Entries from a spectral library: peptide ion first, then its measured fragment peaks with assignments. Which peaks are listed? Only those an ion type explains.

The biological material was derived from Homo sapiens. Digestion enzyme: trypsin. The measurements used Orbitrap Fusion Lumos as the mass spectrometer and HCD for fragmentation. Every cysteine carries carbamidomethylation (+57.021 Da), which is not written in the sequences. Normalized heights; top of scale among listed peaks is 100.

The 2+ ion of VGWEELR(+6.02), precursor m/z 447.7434
129.103: 8 = a2
157.098: 10 = b2
159.092: 37 = Imm-W
181.140: 16 = y1
216.113: 6 = GW-CO internal
244.109: 12 = GW internal
294.224: 31 = y2
361.185: 14 = y5-NH3²⁺
423.267: 20 = y3
534.300: 8 = y4-H2O
552.310: 51 = y4
738.390: 31 = y5
795.412: 100 = y6
Confidence in the match: 99%

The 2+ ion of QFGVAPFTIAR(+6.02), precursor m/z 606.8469
120.081: 17 = Imm-F
181.140: 13 = y1
228.135: 13 = GVA internal
248.140: 23 = a2
258.124: 14 = b2-H2O
259.108: 11 = b2-NH3
276.135: 10 = b2
315.146: 11 = b3-H2O
333.156: 10 = b3
355.719: 11 = y6²⁺
414.214: 14 = b4-H2O
415.196: 10 = b4-NH3
466.309: 10 = y4
597.842: 23 = prec-H2O²⁺
613.378: 11 = y5
710.431: 100 = y6
781.468: 73 = y7
880.536: 11 = y8
937.558: 80 = y9
1084.627: 9 = y10
Confidence in the match: 99%